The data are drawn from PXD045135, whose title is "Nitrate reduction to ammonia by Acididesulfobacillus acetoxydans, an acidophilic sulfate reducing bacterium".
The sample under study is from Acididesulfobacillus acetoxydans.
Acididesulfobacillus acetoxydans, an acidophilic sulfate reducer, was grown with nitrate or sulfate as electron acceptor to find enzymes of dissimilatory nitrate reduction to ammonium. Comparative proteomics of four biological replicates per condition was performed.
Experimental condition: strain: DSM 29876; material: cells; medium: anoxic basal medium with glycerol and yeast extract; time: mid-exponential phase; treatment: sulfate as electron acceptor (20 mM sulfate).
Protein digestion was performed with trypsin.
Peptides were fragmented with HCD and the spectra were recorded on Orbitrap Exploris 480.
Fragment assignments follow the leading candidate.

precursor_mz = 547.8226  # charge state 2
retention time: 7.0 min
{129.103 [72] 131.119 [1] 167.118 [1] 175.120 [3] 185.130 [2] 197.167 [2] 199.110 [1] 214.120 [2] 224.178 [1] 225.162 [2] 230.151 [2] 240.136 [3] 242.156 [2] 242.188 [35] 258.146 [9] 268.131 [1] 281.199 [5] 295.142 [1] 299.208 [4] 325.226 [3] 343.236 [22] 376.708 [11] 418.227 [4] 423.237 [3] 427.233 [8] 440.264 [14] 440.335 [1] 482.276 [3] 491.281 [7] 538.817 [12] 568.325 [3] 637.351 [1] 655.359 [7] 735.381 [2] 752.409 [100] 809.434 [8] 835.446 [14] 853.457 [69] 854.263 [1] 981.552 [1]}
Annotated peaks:
175.120 → y1 +R
440.264 → y4 +PPA
568.325 → y5 +Q
655.359 → y6 +S
752.409 → y7 +P
376.708 → y7++
853.457 → y8 +T
427.233 → y8++
981.552 → y9 +K
491.281 → y9++
242.188 → b2 +LK
343.236 → b3 +T
423.237 → y4-NH3
637.351 → y6-H2O
735.381 → y7-NH3
835.446 → y8-H2O
418.227 → y8-H2O++
482.276 → y9-H2O++
224.178 → b2-H2O
225.162 → b2-NH3
325.226 → b3-H2O
538.817 → precursor-H2O++
199.110 → int TP
230.151 → int KT
Leading candidate: LKTPSQPPAR
Confidence in the match: 99%
PTMs: none
Chemical formula: C48H83N15O14
Matched intensity: 74%
Organism: Acididesulfobacillus acetoxydans
Measured neutral mass: 1093.631 Da
Stretches of unproven order: P7-A9